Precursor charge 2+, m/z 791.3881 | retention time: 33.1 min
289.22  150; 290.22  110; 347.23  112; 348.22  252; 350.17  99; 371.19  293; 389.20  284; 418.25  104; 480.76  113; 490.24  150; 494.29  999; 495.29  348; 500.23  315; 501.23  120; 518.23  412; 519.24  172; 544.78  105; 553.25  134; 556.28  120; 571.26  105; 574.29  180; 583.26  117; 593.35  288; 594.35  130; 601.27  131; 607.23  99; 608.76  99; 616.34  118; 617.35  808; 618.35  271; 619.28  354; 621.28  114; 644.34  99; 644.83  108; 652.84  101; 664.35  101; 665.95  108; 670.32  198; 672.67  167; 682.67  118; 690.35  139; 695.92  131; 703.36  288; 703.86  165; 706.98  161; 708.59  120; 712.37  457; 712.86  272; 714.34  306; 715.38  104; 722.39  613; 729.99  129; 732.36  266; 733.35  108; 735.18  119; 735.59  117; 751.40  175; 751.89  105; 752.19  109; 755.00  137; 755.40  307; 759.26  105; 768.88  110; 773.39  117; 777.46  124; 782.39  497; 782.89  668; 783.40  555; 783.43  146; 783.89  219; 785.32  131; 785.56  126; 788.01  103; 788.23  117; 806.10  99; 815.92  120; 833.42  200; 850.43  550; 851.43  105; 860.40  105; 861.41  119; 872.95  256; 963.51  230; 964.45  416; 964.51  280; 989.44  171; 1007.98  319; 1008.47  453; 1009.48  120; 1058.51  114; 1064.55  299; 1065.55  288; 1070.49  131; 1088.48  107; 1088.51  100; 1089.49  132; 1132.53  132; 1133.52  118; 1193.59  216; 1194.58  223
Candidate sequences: {"SATEETLQEVFEKA": 0.99}
Modifications: none | Error: +2.9 ppm | Intensity explained: 41% | Backbone bonds with an ion: 9 of 13 | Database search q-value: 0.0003 | Protein match: Nucleolin (NCL, P19338) | Protein's organism: Homo sapiens | Observed mass: 1580.762 Da | Cleavage: one end was not made by the enzyme
Peaks accounted for:
347.23 y3
494.29 y4
593.35 y5
722.39 y6
850.43 y7
963.51 y8
1064.55 y9
1193.59 y10
712.37 y12^2
389.20 b4
518.23 b5
619.28 b6
732.36 b7
860.40 b8
989.44 b9
1088.48 b10
833.42 y7-17
371.19 b4-18
500.23 b5-18
601.27 b6-18
714.34 b7-18
1070.49 b10-18
490.24 a5
782.39 prec-18^2
495.29 y4 M+1
501.23 b5-18 M+1
519.24 b5 M+1
594.35 y5 M+1
715.38 b7-18 M+1
733.35 b7 M+1
851.43 y7 M+1

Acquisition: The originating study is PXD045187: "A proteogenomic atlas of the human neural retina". The material is from Homo sapiens. Sample conditions: material: neural retina; clinical group: healthy (no visual impairment). Proteins were subjected to digestion with chymotrypsin. MS used: timsTOF Pro 2. Expect fragment mass errors of up to 0.5 m/z.